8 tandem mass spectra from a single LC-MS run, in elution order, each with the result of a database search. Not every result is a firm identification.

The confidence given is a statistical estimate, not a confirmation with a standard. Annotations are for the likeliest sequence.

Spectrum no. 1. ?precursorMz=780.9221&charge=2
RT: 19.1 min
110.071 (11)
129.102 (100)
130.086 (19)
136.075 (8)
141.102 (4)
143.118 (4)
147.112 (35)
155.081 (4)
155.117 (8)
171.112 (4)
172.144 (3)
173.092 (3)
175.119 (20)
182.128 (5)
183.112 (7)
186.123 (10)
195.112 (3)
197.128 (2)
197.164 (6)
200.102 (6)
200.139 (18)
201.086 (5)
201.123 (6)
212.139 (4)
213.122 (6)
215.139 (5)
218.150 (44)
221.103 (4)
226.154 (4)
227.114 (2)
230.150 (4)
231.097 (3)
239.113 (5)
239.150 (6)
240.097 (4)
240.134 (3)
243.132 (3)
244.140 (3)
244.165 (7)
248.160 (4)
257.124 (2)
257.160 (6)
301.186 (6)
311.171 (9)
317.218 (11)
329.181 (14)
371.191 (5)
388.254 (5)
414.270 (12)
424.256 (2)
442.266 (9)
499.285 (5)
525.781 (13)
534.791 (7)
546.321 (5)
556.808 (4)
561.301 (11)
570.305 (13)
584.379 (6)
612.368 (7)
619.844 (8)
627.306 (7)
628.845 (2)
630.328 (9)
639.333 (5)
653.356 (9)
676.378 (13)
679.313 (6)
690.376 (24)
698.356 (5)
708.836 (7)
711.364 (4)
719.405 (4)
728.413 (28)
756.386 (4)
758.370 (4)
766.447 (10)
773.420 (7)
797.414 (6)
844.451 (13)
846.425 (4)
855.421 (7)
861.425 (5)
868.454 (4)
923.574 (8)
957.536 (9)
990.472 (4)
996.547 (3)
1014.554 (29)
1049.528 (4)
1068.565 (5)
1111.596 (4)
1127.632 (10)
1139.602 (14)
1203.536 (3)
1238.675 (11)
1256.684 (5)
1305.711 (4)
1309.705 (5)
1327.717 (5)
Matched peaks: none
Potential peptides: unassigned

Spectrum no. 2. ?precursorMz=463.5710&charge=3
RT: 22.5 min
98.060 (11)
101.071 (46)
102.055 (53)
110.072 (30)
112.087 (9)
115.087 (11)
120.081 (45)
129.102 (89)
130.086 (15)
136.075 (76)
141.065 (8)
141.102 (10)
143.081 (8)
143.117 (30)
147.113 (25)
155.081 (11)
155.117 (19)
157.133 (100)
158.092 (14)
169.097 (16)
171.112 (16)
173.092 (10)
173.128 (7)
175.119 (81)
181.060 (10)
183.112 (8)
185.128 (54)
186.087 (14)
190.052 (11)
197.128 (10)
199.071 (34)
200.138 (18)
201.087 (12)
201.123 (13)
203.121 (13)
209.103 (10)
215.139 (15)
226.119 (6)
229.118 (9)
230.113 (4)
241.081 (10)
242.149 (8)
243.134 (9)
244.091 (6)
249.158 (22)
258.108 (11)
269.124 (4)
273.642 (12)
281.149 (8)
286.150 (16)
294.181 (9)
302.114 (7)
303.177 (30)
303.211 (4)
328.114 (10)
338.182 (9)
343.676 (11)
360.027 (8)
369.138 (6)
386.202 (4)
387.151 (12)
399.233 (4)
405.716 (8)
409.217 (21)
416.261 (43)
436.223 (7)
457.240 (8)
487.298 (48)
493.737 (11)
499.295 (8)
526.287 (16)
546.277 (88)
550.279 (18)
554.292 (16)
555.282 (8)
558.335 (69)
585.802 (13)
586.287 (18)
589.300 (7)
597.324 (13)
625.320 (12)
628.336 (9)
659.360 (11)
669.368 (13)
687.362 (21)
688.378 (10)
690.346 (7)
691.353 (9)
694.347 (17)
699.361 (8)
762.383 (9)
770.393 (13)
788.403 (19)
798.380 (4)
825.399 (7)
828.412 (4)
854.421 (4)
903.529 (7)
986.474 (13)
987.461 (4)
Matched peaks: imm. E at 102.055, imm. H at 110.072, imm. R-17 at 112.087, imm. Y at 136.075, a(1) at 143.117, y(1)-17 at 158.092, b(1) at 171.112, y(1) at 175.119, b(2) at 242.149, y(4)^2+ at 273.642, y(2) at 338.182, y(3) at 409.217, y(4) at 546.277, y(5) at 659.360, y(6)-18 at 770.393, y(6) at 788.403
Potential peptides:
#1 [+57.0215]-LALDMEIHAYR (probable)
Molecular formula: C61H97N17O18S | Intensity explained: 27% | Cleavages seen: 8 of 10 | Protein match: Prelamin-A/C (LMNA, P02545) | Residues whose order the peaks leave open: L3-M5

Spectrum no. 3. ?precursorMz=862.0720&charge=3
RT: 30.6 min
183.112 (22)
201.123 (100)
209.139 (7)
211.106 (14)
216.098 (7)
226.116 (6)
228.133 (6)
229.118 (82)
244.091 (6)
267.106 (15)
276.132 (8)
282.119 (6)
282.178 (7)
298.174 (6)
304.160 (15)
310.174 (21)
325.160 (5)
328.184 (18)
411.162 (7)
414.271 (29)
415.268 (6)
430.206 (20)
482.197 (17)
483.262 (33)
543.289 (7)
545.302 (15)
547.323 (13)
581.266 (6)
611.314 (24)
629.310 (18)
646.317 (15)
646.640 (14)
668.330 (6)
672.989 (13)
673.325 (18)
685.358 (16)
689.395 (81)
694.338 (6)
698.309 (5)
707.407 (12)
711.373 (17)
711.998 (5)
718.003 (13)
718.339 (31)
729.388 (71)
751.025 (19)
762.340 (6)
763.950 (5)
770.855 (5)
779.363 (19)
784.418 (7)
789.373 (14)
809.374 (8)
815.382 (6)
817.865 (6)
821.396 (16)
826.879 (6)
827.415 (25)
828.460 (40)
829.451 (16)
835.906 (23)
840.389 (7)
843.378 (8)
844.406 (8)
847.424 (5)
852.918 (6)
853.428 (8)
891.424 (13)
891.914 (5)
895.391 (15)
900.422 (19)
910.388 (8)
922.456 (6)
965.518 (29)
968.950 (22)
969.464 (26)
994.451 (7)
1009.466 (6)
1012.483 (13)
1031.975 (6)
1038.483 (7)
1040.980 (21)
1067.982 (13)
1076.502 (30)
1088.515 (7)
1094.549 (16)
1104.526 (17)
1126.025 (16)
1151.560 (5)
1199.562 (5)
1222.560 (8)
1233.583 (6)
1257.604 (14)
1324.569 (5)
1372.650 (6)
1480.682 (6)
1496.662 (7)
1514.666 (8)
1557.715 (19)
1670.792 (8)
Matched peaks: a(2) at 201.123, b(2)-18 at 211.106, int. AGS at 216.098, int. VAG at 228.133, b(2) at 229.118, int. GSH at 282.119, y(2) at 304.160, b(3)-18 at 310.174, b(3) at 328.184, int. GSHE at 411.162, y(4) at 545.302, b(8) at 809.374, b(9) at 922.456, b(19)-18^2+ at 1067.982, b(12) at 1222.560, b(14)-18 at 1496.662, b(14) at 1514.666
Potential peptides:
#1 EVVAGSHELGQDYEH[+57.0215]VTMLQER (unlikely)
#2 EVVAGSHELGQDYEHVTM[+57.0215]LQER (unlikely)
The peaks do not settle the modification site.

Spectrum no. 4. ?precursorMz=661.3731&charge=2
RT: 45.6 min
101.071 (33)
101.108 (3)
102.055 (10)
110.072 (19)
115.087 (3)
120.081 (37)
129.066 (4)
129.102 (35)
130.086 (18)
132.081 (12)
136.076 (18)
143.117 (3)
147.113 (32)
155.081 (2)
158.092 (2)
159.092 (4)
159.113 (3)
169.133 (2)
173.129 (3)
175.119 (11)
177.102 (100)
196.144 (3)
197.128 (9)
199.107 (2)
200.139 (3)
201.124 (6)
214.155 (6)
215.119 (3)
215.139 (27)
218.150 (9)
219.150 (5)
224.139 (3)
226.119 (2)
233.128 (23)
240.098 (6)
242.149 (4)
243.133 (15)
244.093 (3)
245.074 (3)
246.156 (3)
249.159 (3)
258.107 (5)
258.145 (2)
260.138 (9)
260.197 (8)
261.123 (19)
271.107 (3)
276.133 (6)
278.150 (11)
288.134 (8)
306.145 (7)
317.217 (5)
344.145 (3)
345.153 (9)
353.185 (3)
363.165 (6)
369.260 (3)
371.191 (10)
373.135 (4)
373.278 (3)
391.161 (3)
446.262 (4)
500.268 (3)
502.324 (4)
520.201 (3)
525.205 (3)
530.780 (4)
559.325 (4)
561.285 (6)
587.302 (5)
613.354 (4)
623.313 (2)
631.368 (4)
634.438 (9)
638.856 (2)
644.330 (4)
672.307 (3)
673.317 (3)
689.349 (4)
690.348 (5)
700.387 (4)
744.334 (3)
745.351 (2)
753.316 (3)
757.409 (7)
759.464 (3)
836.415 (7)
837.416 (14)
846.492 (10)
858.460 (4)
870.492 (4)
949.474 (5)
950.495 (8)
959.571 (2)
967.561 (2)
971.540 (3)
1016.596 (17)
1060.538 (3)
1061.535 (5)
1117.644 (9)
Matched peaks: imm. K at 101.108, imm. E at 102.055, imm. F at 120.081, y(1)-18 at 129.102, y(1)-17 at 130.086, y(1) at 147.113, a(1) at 177.102, int. GLS at 258.145, y(2) at 260.197, a(2) at 278.150, b(2)-18 at 288.134, b(2) at 306.145, b(3)-18 at 345.153, b(3) at 363.165, y(3) at 373.278, int. KEEL at 500.268, y(4) at 502.324, y(10)^2+ at 559.325, y(5)-18 at 613.354, y(5) at 631.368, y(6) at 759.464, y(7) at 846.492, b(8) at 949.474, y(8) at 959.571, y(9) at 1016.596, y(10) at 1117.644
Potential peptides:
#1 [+57.0215]-FTGLSKEELLK (probable)
Molecular formula: C60H100N14O19 | Intensity explained: 44% | Cleavages seen: 10 of 10 | Protein match: Amino acid transporter heavy chain SLC3A2 (SLC3A2, P08195) | Residues whose order the peaks leave open: none

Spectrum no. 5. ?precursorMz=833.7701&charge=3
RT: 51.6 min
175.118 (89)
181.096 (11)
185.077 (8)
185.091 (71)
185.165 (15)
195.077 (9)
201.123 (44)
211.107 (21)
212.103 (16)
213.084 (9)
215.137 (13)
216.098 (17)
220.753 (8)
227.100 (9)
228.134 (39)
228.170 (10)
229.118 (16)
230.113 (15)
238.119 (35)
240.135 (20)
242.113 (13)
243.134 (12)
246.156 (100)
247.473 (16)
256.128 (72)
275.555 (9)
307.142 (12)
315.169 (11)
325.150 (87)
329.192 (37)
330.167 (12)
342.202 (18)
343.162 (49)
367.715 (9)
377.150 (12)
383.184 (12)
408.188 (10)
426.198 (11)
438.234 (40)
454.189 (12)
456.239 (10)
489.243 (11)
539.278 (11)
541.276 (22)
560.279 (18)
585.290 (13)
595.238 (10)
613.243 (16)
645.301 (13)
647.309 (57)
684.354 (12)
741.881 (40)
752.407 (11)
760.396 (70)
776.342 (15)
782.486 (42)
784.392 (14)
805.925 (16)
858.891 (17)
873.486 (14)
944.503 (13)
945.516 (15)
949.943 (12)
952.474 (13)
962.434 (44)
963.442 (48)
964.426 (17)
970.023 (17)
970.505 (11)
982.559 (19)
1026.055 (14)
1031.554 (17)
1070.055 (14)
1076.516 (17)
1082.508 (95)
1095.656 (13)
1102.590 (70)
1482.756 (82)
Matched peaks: none
Potential peptides: unidentified

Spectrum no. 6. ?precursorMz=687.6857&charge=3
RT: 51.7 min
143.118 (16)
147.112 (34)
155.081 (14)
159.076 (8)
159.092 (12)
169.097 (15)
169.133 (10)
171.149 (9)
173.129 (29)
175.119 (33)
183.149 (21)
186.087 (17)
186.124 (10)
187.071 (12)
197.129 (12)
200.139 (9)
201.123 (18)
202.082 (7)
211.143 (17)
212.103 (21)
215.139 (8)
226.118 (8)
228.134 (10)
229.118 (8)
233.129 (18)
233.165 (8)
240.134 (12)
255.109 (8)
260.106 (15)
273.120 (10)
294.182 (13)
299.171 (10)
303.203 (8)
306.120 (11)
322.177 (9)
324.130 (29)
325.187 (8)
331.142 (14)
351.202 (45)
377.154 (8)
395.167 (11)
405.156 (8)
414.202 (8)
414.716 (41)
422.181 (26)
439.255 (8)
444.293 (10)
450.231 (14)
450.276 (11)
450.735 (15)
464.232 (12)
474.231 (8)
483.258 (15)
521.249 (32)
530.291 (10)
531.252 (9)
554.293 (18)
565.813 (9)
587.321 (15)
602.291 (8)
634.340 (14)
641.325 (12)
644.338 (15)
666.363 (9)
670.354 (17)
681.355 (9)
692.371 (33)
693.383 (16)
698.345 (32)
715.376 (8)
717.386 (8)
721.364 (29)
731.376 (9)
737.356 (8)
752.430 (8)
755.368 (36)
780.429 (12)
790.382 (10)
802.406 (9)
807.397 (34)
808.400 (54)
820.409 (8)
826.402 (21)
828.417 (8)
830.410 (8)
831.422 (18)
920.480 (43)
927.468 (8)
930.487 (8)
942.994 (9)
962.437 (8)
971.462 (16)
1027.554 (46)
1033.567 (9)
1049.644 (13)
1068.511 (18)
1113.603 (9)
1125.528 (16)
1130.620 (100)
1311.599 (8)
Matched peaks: none
Potential peptides: no peptide assigned

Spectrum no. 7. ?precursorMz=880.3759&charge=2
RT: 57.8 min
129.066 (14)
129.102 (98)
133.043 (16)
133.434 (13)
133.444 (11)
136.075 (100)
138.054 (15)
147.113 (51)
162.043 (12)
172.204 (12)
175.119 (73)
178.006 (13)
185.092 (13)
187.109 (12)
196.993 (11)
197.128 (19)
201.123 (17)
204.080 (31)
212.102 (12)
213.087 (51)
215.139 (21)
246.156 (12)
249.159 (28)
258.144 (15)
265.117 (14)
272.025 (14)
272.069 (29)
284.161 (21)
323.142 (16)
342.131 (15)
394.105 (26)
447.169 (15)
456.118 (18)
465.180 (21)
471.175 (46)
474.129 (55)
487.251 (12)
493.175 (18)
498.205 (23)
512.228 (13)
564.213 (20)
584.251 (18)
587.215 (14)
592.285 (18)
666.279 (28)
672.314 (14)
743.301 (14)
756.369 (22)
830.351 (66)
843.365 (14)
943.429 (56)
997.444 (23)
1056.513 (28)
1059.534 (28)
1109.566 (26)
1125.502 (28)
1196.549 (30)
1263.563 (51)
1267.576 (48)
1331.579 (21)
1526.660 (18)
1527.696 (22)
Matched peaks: y(1)-18 at 129.102, imm. C(cam) at 133.043, imm. Y at 136.075, y(1) at 147.113, y(2)-18 at 258.144, b(3) at 394.105, a(4) at 465.180, b(4) at 493.175, b(5) at 564.213, y(4) at 592.285, y(7) at 997.444, y(8) at 1125.502, y(9) at 1196.549, y(10) at 1267.576
Potential peptides:
#1 C[+39.9949]YSVAAQFEEC[+57.0215]REK (likely)

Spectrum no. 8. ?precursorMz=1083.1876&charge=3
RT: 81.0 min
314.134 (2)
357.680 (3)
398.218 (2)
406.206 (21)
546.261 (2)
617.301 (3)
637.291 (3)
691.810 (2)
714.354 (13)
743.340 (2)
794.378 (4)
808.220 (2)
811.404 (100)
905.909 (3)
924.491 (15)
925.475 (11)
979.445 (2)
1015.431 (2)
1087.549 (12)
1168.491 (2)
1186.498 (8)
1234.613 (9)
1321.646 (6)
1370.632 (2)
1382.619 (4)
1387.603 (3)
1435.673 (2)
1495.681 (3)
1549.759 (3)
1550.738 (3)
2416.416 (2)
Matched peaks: y(8)^2+ at 357.680, y(9)^2+ at 406.206, y(6) at 546.261, y(7) at 617.301, y(8) at 714.354, y(9)-17 at 794.378, y(9) at 811.404, y(10) at 924.491, y(11) at 1087.549, y(12) at 1234.613, y(13) at 1321.646, y(14) at 1435.673, y(16) at 1549.759
Potential peptides:
#1 VTPTGPC[+57.0215]SYGHGATPVLGGNSFYLPPAGAAGDR isolated at M+3 (likely)
#2 VTPTGPC[+57.0215]SYGHGATPVLGGN[+0.9840]SFYLPPAGAAGDR isolated at M+2 (unlikely)
A deamidated peptide is hard to tell from a heavier isotope of the unmodified one.
Protein match: Protein jagged-2 (JAG2, Q9Y219)

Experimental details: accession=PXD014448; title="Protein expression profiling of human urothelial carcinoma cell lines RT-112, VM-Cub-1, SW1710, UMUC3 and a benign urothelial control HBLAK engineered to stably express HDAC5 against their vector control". Origin (species): Homo sapiens. The study examines how stable lentiviral overexpression of HDAC5 changes the proteome of four urothelial carcinoma cell lines (RT112, VM-Cub-1, SW1710, UM-UC-3), each compared with its vector-only control. A benign immortalized urothelial cell line (HBLAK) with vector only was included as a non-cancerous reference. The sample: strain: VM-CUB-1; material: cultured cells; genotype: empty vector control; health: urothelial carcinoma; medium: DMEM GlutaMAX with 10% fetal calf serum. Digestion: trypsin. Instrument used: Q Exactive. Fragmentation used: HCD.